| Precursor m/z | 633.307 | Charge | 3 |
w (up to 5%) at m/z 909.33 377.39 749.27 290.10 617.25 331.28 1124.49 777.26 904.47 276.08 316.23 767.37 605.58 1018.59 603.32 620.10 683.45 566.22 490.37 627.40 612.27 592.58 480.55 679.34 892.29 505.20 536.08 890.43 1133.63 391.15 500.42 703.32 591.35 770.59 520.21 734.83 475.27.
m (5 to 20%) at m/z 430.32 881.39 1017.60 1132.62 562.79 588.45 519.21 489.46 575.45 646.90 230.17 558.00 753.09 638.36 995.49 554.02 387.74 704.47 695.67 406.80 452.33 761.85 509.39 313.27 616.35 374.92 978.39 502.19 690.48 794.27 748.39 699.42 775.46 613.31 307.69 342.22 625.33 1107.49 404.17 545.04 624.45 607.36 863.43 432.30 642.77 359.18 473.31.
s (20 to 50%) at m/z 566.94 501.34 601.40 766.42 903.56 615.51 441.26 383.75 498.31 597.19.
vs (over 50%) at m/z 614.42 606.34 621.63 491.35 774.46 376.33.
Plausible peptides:
1. [+229.1629]-TVALC[+57.0215]ENDC[+57.0215]DDK[+229.1629] (prob. 99%)
PTMs: a TMT 6/10/11-plex tag on the N-terminus, carbamidomethylation on C5, carbamidomethylation on C9 and a TMT 6/10/11-plex tag on K12
Elemental formula: C71[13C]8H130N18[15N]2O29S2
Calculated monoisotopic mass: 1896.8963 Da
Share of listed intensity explained: 68%
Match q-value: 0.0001
Source protein: DIS3-like exonuclease 1 (DIS3L, Q8TF46)
Measured neutral mass: 1896.899 Da
Residues whose order the peaks leave open: none
Peak labels:
b1+ 331.28
y1+ 376.33
y1+ isotope 377.39
y4++ 383.75
b5++ 387.74
b2+ 430.32
y5++ 441.26
b6++ 452.33
y6-H2O++ 489.46
y2+ 491.35
y6++ 498.31
b3+ 501.34
b3+ isotope 502.19
b7++ 509.39
y7-H2O++ 554.02
b8-H2O++ 558.00
y7++ 562.79
b8++ 566.94
y3-H2O+ 588.45
y3+ 606.34
y3+ isotope 607.36
b4+ 614.42
b4+ isotope 615.51
y8++ 642.77
b9++ 646.90
y9++ 699.42
b10++ 704.47
y10++ 734.83
y4-H2O+ 748.39
b11-H2O++ 753.09
b11++ 761.85
y4+ 766.42
y4+ isotope 767.37
b5+ 774.46
b5+ isotope 775.46
y5-H2O+ 863.43
y5+ 881.39
b6+ 903.56
b6+ isotope 904.47
y6+ 995.49
b7+ 1017.60
b7+ isotope 1018.59
y7+ 1124.49
b8+ 1132.62
b8+ isotope 1133.63

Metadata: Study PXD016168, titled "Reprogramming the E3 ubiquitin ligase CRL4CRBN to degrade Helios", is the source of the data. Organism of origin: Homo sapiens. The sample: run type: fraction series; strain: Jurkat; material: cells; health: T-cell acute lymphoblastic leukemia cell line; time: 4 hours; tmt channels: vehicle (DMSO) x3, ALV1 1 µM, ALV2 1 µM; fraction: 8. Protease used: trypsin. Instrument = Orbitrap Fusion Lumos; fragmentation = CID. Low-resolution MS/MS; allow 0.5 m/z on fragment masses.